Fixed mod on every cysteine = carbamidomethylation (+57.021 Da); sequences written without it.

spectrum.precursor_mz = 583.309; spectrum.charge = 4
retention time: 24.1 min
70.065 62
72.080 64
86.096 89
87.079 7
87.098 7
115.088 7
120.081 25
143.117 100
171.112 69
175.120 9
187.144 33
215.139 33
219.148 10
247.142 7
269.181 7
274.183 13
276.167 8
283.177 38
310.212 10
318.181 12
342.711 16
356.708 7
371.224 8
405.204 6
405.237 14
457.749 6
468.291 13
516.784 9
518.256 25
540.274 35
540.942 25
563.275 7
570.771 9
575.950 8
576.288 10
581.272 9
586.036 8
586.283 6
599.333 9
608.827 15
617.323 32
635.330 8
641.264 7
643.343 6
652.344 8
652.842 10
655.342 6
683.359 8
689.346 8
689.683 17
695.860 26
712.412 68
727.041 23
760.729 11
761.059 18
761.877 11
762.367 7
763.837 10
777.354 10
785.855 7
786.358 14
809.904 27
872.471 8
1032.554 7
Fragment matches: 70.065 -> P immonium, 86.096 -> L/I immonium, 87.098 -> L/I immonium iso1, 120.081 -> F immonium, 175.120 -> y1, 283.177 -> b5(2+), 356.708 -> b6(2+), 405.237 -> b7(2+), 468.291 -> b4, 516.784 -> y8(2+), 540.274 -> y14(3+), 608.827 -> y10(2+), 643.343 -> y11-H2O(2+), 652.344 -> y11(2+), 652.842 -> y11(2+) iso1, 689.346 -> b13-H2O(2+), 695.860 -> y12(2+), 712.412 -> b6, 809.904 -> y14(2+), 1032.554 -> y8
Interpretation: LRPTPFPMSSPSPALDFWKR 0.99
PTMs: none; Formula: C109H164N28O27S; Calculated mass: 2329.2041 Da; Cleavages seen: 9 of 19; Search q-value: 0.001

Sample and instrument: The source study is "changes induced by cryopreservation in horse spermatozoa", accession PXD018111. The analysed material came from Equus caballus. Sample conditions: material: spermatozoa; method: UHPLC-Q-TOF MS/MS, positive mode. Protease for the digest: trypsin. The fragments were produced by CID.